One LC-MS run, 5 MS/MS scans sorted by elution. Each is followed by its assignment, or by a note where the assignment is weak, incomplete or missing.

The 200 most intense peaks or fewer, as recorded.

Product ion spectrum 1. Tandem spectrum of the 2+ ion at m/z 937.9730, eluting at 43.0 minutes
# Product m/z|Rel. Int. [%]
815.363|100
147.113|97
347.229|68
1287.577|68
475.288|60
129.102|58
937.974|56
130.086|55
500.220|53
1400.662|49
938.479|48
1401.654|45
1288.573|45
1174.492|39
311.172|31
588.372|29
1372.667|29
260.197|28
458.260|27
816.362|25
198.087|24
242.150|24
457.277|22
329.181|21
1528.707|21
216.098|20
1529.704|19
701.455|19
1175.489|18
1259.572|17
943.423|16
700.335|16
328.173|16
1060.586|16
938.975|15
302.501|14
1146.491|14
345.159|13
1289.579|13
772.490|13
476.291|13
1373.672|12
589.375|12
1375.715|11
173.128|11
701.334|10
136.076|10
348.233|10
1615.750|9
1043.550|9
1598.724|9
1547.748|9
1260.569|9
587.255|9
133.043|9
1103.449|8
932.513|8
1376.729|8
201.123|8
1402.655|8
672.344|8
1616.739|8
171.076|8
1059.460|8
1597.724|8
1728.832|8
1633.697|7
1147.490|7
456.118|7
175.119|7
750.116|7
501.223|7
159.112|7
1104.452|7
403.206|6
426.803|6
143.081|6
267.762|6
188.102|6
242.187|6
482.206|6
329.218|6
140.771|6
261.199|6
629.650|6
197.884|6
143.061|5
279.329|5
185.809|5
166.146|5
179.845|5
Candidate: GNRGDSIDQC[Carbamidomethyl]ALIQSIK (99%)
Theoretical neutral mass: 1873.9316 Da
Precursor error: -0.1 ppm
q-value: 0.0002
Ions assigned:
* 147.113 = y1
* 260.197 = y2
* 347.229 = y3
* 475.288 = y4
* 588.372 = y5
* 701.455 = y6
* 772.490 = y7
* 932.513 = y8
* 1060.586 = y9
* 1375.715 = y12
* 328.173 = b3
* 500.220 = b5
* 587.255 = b6
* 700.335 = b7
* 815.363 = b8
* 943.423 = b9
* 1103.449 = b10
* 1174.492 = b11
* 1287.577 = b12
* 1400.662 = b13
* 1528.707 = b14
* 1615.750 = b15
* 1728.832 = b16
* 129.102 = y1-H2O
* 130.086 = y1-NH3
* 242.187 = y2-H2O
* 329.218 = y3-H2O
* 457.277 = y4-H2O
* 458.260 = y4-NH3
* 1043.550 = y9-NH3
* 482.206 = b5-H2O
* 1597.724 = b15-H2O
* 1598.724 = b15-NH3
* 672.344 = a7
* 1146.491 = a11
* 1259.572 = a12
* 1372.667 = a13
* 937.974 = p 2+
* 173.128 = internal SI-CO
* 188.102 = internal QS-CO
* 198.087 = internal QS-H2O
* 201.123 = internal SI
* 216.098 = internal QS
* 242.150 = internal IQ
* 311.172 = internal IQS-H2O
* 329.181 = internal IQS
* 345.159 = internal C[Carbamidomethyl]AL
* 133.043 = Imm-C(cam)
* 261.199 = y2 M+1
* 348.233 = y3 M+1
* 476.291 = y4 M+1
* 501.223 = b5 M+1
* 589.375 = y5 M+1
* 701.334 = b7 M+1
* 816.362 = b8 M+1
* 938.479 = p 2+ M+1
* 938.975 = p 2+ M+2
* 1104.452 = b10 M+1
* 1147.490 = a11 M+1
* 1175.489 = b11 M+1
* 1260.569 = a12 M+1
* 1288.573 = b12 M+1
* 1289.579 = b12 M+2
* 1373.672 = a13 M+1
* 1376.729 = y12 M+1
* 1401.654 = b13 M+1
* 1402.655 = b13 M+2
* 1529.704 = b14 M+1

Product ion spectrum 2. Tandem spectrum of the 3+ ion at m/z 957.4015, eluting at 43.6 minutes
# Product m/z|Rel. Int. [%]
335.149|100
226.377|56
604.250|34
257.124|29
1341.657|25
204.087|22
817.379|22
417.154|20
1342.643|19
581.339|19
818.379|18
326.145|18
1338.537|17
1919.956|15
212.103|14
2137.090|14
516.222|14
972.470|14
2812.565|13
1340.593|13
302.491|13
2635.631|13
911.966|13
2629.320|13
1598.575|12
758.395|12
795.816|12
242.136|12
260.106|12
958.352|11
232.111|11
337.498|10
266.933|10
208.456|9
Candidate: AGQC[Carbamidomethyl]VC[Carbamidomethyl]VEGFRGPDC[Carbamidomethyl]AIQTC[Carbamidomethyl]PGDC[Carbamidomethyl]R (60%)
Ions assigned:
* 335.149 = y2
* 604.250 = y5
* 257.124 = b3
* 417.154 = b4
* 516.222 = b5

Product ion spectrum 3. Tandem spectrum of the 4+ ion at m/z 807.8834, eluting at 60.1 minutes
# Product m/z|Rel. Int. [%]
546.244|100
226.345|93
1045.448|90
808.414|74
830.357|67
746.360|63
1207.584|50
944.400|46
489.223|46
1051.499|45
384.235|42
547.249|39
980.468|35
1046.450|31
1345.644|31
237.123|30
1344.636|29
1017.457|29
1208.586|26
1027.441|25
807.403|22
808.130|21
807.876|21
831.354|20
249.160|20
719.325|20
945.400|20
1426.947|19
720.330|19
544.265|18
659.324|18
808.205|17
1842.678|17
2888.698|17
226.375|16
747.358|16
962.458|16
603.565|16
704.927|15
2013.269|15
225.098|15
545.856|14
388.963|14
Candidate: RGGIC[Carbamidomethyl]NGDGGTPLVC[Carbamidomethyl]EGLAHGVASFSLGPC[Carbamidomethyl]GR (90%)
Theoretical neutral mass: 3227.5023 Da
Precursor error: +0.7 ppm
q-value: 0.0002
Ions assigned:
* 489.223 = y4
* 546.244 = y5
* 659.324 = y6
* 746.360 = y7
* 980.468 = y9
* 1051.499 = y10
* 1207.584 = y12
* 1344.636 = y13
* 384.235 = b4
* 544.265 = b5
* 830.357 = b8
* 944.400 = b10
* 1045.448 = b11
* 962.458 = y9-H2O
* 1027.441 = b11-H2O
* 1017.457 = a11
* 807.876 = p 4+
* 547.249 = y5 M+1
* 747.358 = y7 M+1
* 808.130 = p 4+ M+1
* 831.354 = b8 M+1
* 945.400 = b10 M+1
* 1046.450 = b11 M+1
* 1208.586 = y12 M+1
* 1345.644 = y13 M+1

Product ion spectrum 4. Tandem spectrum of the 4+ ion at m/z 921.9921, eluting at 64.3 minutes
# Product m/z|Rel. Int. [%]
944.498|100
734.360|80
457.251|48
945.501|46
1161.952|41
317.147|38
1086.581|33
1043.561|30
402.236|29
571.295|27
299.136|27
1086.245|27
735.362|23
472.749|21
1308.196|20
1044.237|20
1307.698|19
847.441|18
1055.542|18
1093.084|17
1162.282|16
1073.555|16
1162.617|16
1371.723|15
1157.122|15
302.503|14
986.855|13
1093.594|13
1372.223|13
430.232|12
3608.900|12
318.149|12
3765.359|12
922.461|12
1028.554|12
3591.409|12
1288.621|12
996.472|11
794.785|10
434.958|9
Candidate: TTNIQGINLLFSSRRGHLFLQTDQPIYNPGQR (90%)
Theoretical neutral mass: 3683.9285 Da
Precursor error: +2.9 ppm
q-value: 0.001
Ions assigned:
* 457.251 = y4
* 571.295 = y5
* 734.360 = y6
* 847.441 = y7
* 944.498 = y8
* 472.749 = y8 2+
* 1288.621 = y11
* 317.147 = b3
* 430.232 = b4
* 1055.542 = y9-NH3
* 299.136 = b3-H2O
* 1371.723 = b13-H2O
* 402.236 = a4
* 318.149 = b3 M+1
* 735.362 = y6 M+1
* 945.501 = y8 M+1

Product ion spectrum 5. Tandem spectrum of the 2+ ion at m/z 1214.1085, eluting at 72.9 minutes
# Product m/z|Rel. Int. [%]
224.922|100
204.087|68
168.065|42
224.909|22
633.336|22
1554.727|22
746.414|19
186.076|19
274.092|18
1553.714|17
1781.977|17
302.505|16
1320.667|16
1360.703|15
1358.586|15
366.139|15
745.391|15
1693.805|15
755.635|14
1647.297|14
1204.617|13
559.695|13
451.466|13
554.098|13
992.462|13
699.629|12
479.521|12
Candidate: KSAAFQIQSFDIVC[Carbamidomethyl]SPVWTSR (90%)
Theoretical neutral mass: 2426.2053 Da
Precursor error: -1.2 ppm
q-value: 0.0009
Ions assigned:
* 745.391 = y6
* 992.462 = y8
* 1204.617 = y10
* 1553.714 = y13
* 633.336 = b6
* 746.414 = b7
* 1554.727 = y13 M+1

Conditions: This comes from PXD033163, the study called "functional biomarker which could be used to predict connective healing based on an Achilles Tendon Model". Sample from Homo sapiens. Conditions of this sample: material: Achilles tendon biopsy; clinical group: acute Achilles tendon rupture; method: C18 nanoLC, Q Exactive HF, data-dependent HCD. Cleavage enzyme: trypsin. Frag. method: HCD.